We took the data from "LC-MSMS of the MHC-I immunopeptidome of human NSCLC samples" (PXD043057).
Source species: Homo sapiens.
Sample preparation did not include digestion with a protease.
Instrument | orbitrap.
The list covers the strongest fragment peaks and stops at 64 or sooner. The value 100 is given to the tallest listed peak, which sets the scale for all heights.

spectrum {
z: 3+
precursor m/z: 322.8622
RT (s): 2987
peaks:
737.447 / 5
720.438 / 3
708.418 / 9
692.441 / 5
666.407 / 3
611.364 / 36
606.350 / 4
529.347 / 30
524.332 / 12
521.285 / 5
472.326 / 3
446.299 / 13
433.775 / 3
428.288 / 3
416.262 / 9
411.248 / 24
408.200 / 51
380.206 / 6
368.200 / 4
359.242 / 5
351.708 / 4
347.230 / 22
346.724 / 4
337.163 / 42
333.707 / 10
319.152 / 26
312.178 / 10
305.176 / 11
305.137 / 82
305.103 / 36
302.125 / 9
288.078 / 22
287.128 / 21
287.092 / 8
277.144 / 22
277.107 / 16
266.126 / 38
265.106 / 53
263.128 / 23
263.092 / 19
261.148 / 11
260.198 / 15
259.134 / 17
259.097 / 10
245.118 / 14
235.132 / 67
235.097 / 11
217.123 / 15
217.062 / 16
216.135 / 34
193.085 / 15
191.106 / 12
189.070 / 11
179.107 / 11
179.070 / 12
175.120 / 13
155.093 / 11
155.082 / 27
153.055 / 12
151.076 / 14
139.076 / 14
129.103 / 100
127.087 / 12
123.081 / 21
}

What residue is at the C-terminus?
Leucine or isoleucine, i.e. L/I.

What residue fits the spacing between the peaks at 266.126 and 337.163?
The residue mass of alanine (A) is 71.037, which matches the gap of 71.037.

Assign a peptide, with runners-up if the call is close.
HQAAIVSKI (confidence 99%)

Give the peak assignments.
m/z 260.198: y2
m/z 261.148: b5++
m/z 266.126: b2
m/z 319.152: b3-H2O
m/z 337.163: b3
m/z 347.230: y3
m/z 380.206: a4
m/z 408.200: b4
m/z 428.288: y4-H2O
m/z 446.299: y4
m/z 521.285: b5

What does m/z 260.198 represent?
It is y2 at m/z 260.198: the last 2 residues (KI), charge 1+.

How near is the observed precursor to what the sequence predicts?
The theoretical m/z is 322.8625, which gives an error of -1.1 ppm.

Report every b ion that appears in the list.
b2, b3, b4 and b5.